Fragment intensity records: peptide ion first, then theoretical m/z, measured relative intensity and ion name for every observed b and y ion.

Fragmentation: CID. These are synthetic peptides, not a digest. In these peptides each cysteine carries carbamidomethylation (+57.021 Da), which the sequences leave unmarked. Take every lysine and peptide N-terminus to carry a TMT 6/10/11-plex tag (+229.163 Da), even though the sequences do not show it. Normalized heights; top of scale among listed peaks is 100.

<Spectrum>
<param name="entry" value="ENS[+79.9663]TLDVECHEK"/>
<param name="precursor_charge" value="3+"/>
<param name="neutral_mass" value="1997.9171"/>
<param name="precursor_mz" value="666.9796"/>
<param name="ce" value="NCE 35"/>
<masses>253.163 321.692 359.213 376.276 401.708 466.229 473.256 505.318 515.763 573.277 629.819 640.254 642.377 680.342 741.302 747.810 763.842 802.408 812.332 820.863 854.386 931.451 969.413 1030.519 1068.481 1145.546 1197.524 1357.554</masses>
<heights>2.00 26.00 10.00 54.98 47.00 9.00 10.00 79.98 81.98 43.99 21.00 100.00 54.00 28.00 6.00 12.00 26.00 28.00 28.00 7.00 14.00 14.00 47.00 4.00 12.00 2.00 14.00 4.00</heights>
<assignment>"y2^2" "y3^2" "b1" "y1" "y4^2" "y5^2" "b2" "y2" "y6^2" "y7^2" "y8^2" "b3" "y3" "y9^2" "b4" "b10^2" "y10^2" "y4" "b11^2" "y11^2" "b5" "y5" "b6" "y6" "b7" "y7" "b8" "b9"</assignment>
</Spectrum>

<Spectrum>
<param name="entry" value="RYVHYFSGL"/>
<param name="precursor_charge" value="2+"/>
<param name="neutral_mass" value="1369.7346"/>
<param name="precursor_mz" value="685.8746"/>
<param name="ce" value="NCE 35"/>
<masses>276.155 386.271 393.235 423.224 474.766 548.300 549.335 586.287 591.817 620.327 648.403 723.346 785.462 822.414 948.525 985.478 1095.594</masses>
<heights>3.00 10.00 35.01 3.00 85.99 100.00 8.00 7.00 52.98 75.00 22.00 15.00 36.01 2.00 14.00 3.00 3.00</heights>
<assignment>"y3" "b1" "b4^2" "y4" "b5^2" "b6^2" "b2" "y5" "b7^2" "b8^2" "b3" "y6" "b4" "y7" "b5" "y8" "b6"</assignment>
</Spectrum>

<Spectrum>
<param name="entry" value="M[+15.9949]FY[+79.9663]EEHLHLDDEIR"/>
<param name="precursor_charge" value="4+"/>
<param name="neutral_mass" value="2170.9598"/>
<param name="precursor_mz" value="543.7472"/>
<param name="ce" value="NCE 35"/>
<masses>175.119 209.126 288.203 299.819 324.153 377.206 380.695 383.200 417.246 426.214 449.225 469.228 471.535 505.767 509.230 524.274 532.273 547.572 550.238 574.296 581.728 585.914 599.261 628.929 638.270 647.299 666.623 703.339 706.799 760.384 767.304 820.854 824.854 878.368 896.346 897.442 898.388 942.889 1010.527 1025.389</masses>
<heights>6.00 1.00 42.99 2.00 1.00 18.01 22.00 14.00 16.00 12.00 9.00 7.00 30.00 17.00 17.00 98.00 77.00 1.00 6.00 9.00 9.00 46.00 13.00 66.02 18.99 58.98 5.00 20.00 100.00 14.00 7.00 3.00 12.00 7.00 10.00 8.00 7.00 3.00 1.00 5.00</heights>
<assignment>"y1" "y3^2" "y2" "y7^3" "y5^2" "b1" "y6^2" "y9^3" "y3" "y10^3" "y7^2" "y11^3" "b8^3" "y8^2" "b9^3" "b2" "y4" "b10^3" "y12^3" "y9^2" "b6^2" "b11^3" "y13^3" "b12^3" "b7^2" "y5" "b13^3" "y11^2" "b8^2" "y6" "b3" "b10^2" "y12^2" "b11^2" "b4" "y7" "y13^2" "b12^2" "y8" "b5"</assignment>
</Spectrum>

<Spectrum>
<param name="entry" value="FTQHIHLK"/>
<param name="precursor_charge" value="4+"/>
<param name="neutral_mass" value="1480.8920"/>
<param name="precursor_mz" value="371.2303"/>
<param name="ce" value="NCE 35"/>
<masses>245.184 292.859 313.713 331.854 335.545 376.276 377.239 428.748 438.784 478.286 489.360 497.277 502.814 553.819 606.345 626.419 743.404 856.488</masses>
<heights>26.00 21.00 18.99 17.00 2.00 58.98 21.00 9.00 50.98 15.00 33.01 100.00 2.00 2.00 16.00 13.00 3.00 8.00</heights>
<assignment>"y2^2" "y5^3" "y3^2" "b6^3" "y6^3" "y1" "b1" "b5^2" "y5^2" "b2" "y2" "b6^2" "y6^2" "b7^2" "b3" "y3" "b4" "b5"</assignment>
</Spectrum>

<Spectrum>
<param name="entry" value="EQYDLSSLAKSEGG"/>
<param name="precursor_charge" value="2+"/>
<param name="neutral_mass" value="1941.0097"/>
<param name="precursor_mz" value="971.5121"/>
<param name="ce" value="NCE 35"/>
<masses>359.213 487.271 650.335 706.393 765.362 777.430 797.448 840.964 878.446 890.514 905.485 933.996 977.547 1052.510 1064.578 1165.594 1177.663 1236.631 1292.690 1455.753 1583.811</masses>
<heights>11.00 12.00 11.00 17.00 100.00 21.00 37.99 25.00 21.00 11.00 74.02 20.00 5.00 8.00 22.00 9.00 64.01 12.00 14.00 10.00 8.00</heights>
<assignment>"b1" "b2" "b3" "y5" "b4" "y6" "b10^2" "b11^2" "b5" "y7" "b12^2" "b13^2" "y8" "b7" "y9" "b8" "y10" "b9" "y11" "y12" "y13"</assignment>
</Spectrum>

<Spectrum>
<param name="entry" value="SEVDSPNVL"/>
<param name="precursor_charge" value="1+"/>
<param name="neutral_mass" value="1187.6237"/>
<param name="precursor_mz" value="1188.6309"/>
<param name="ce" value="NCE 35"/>
<masses>446.245 545.313 660.340 747.372 844.425 958.468 1057.536</masses>
<heights>11.00 10.00 100.00 40.99 2.00 26.00 60.99</heights>
<assignment>"b2" "b3" "b4" "b5" "b6" "b7" "b8"</assignment>
</Spectrum>

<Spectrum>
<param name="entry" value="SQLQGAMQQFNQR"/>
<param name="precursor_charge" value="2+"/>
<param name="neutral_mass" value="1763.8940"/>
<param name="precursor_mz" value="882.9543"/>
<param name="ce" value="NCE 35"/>
<masses>303.178 317.202 410.707 417.220 445.261 540.256 558.345 564.289 660.828 686.403 692.347 743.425 814.462 820.406 945.503 951.447 1022.484 1073.561 1079.505 1201.620 1207.564 1320.648 1348.688 1448.706 1462.731 1590.790</masses>
<heights>4.00 20.00 1.00 25.00 60.99 2.00 52.00 22.00 1.00 81.98 26.00 34.01 66.99 33.01 43.99 41.99 20.00 38.99 100.00 32.01 56.98 40.99 20.00 20.00 13.00 18.01</heights>
<assignment>"y2" "b1" "y6^2" "y3" "b2" "y9^2" "b3" "y4" "y11^2" "b4" "y5" "b5" "b6" "y6" "b7" "y7" "y8" "b8" "y9" "b9" "y10" "y11" "b10" "y12" "b11" "b12"</assignment>
</Spectrum>